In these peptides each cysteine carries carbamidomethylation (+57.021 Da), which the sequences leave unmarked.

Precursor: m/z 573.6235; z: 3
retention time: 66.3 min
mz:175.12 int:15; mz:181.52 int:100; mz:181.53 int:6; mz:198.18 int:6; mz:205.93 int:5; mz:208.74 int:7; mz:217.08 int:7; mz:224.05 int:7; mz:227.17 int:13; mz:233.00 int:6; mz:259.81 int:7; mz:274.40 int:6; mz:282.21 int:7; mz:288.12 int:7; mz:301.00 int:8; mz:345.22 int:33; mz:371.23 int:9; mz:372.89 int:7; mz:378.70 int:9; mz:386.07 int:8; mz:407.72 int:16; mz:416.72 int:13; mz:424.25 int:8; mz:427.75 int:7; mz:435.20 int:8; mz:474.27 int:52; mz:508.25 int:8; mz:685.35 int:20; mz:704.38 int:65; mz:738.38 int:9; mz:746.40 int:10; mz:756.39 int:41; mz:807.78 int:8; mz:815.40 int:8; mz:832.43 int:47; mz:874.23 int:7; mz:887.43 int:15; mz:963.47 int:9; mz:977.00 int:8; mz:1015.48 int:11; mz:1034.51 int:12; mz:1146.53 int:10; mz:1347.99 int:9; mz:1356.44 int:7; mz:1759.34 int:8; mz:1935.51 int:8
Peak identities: y6 = 704.38 | y4 = 474.27 | y7 = 832.43 | b8 = 756.39 | y3 = 345.22 | b7 = 685.35 | y7-H2O++ = 407.72 | y1 = 175.12 | b9 = 887.43 | y7++ = 416.72 | y9 = 1034.51 | b10 = 1015.48 | b11 = 1146.53 | b8-H2O = 738.38 | y8 = 963.47 | b4 = 371.23 | y7-NH3 = 815.40 | internal-TD = 217.08 | internal-TDA = 288.12
Best candidate: VGITDAQAMQMVEGLR
Certainty: 99%
Runners-up: none
Formula: C71H123N21O24S2 | Calculated monoisotopic mass: 1717.8491 Da | Mass error: -0.3 ppm | Intensity explained: 57% | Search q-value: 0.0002 | Protein: Succinate--CoA ligase [ADP-forming] subunit beta, mitochondrial (CHLRE_17g703700v5, A8IQ05) | Protein positions: 189-204 | Neutral mass: 1717.849 Da | Order taken from the database: V1-T4, D5-Q7, G14-L15

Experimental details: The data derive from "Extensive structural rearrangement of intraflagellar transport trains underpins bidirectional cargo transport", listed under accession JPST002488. The material is from Chlamydomonas reinhardtii. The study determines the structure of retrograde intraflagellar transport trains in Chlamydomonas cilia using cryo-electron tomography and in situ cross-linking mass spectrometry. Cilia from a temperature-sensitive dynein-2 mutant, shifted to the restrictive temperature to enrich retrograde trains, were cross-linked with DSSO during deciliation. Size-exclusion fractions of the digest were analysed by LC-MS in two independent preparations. Sample details: strain: CC-4422 (dhc1b-3, mt+); genotype: dhc1b-3 temperature-sensitive dynein-2 heavy chain mutant; material: cilia; treatment: 34 °C for 10 hours, in situ DSSO cross-linking; medium: Tris-acetate-phosphate (TAP); extract: DSSO cross-linked peptides, size exclusion chromatography fraction; fraction: SEC C4. The proteins were cleaved with trypsin. Recorded on Orbitrap Eclipse.